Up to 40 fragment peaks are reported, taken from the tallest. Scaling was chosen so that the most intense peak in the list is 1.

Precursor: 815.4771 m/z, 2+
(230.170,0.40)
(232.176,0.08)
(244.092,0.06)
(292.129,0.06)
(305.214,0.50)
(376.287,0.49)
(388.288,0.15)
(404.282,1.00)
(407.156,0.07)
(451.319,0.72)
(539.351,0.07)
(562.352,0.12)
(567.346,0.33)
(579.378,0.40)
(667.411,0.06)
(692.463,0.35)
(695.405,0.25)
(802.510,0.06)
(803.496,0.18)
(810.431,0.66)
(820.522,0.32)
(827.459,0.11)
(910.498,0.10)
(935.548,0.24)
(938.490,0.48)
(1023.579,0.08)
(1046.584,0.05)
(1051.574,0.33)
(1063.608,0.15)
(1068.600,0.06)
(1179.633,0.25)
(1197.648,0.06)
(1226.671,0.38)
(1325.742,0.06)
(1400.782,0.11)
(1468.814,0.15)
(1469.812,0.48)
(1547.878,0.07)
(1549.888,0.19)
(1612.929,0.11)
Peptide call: (tmtpro)-VYQDQLQK(tmtpro) (prob. 99%)
Modified residues: a TMTpro tag on the N-terminus and a TMTpro tag on K8
Cleavages seen: 7 of 7
Protein match: Torsin-1B (Tor1b, Q9ER41)
Order not fixed by the main ion series: none
Matched peaks:
mz,ion
451.319,y1
579.378,y2
692.463,y3
820.522,y4
935.548,y5
1063.608,y6
1226.671,y7
404.282,b1
567.346,b2
695.405,b3
810.431,b4
938.490,b5
1051.574,b6
1179.633,b7
562.352,y2-NH3
802.510,y4-H2O
803.496,y4-NH3
1046.584,y6-NH3
376.287,a1
539.351,a2
667.411,a3
910.498,a5
1023.579,a6
244.092,int. QD
292.129,int. YQ
407.156,int. YQD
305.214,intact tag

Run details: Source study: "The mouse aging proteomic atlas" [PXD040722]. Derived from Mus musculus. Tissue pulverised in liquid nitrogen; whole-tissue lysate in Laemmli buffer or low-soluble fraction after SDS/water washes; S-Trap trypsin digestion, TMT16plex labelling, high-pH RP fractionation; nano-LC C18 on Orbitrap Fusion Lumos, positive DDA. The sample: strain: C57BL/6J; genotype: wild type; mixed in run: ages 6, 15, 24 and 30 months. Protease: trypsin. The measurements were made on Orbitrap Fusion Lumos.